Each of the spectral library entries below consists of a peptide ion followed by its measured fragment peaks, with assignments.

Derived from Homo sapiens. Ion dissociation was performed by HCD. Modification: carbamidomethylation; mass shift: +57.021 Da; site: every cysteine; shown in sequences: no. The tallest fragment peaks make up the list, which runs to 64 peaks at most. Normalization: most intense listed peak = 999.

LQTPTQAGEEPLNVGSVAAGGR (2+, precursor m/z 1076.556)
126.055	173	?
129.102	37	?
138.055	999	?
147.113	36	?
168.066	429	?
175.119	139	y1
183.149	49	?
186.077	239	?
197.045	57	?
199.108	52	TP internal
204.087	407	?
240.098	36	?
242.150	259	b2
274.093	221	?
289.163	211	y3
299.172	45	VAAG internal
305.014	60	?
309.157	73	QTP-H2O internal
311.135	49	?
325.187	37	b3-H2O
327.167	173	QTP internal
343.197	176	b3
360.199	188	y4
366.140	208	?
398.204	107	PTQA internal
410.202	38	?
424.724	36	?
428.215	40	QTPT internal
431.236	270	y5
530.306	62	y6
549.310	44	y12++
584.266	66	PTQAGE internal
674.359	430	y8
713.309	142	?
716.295	36	?
716.354	45	?
722.384	59	b7-H2O
773.427	156	y9
814.355	49	?
887.466	206	y10
896.950	112	y19-NH3++
905.459	243	y19++
905.960	329	y19++ isotope
919.483	221	?
923.455	51	?
946.975	44	y20-H2O++
947.476	143	y20-NH3++
955.982	59	y20++
956.481	129	y20++ isotope
1020.011	248	y21++
1055.495	48	b10
1057.502	38	?
1058.493	40	?
1059.503	129	?
1068.045	36	precursor-NH3++
1097.608	823	y12
1226.652	271	y13
1268.627	43	?
1355.690	109	y14
1412.715	549	y15
1483.750	352	y16
1611.819	40	y17
1712.857	38	y18
1809.900	134	y19
Confidence: 0.99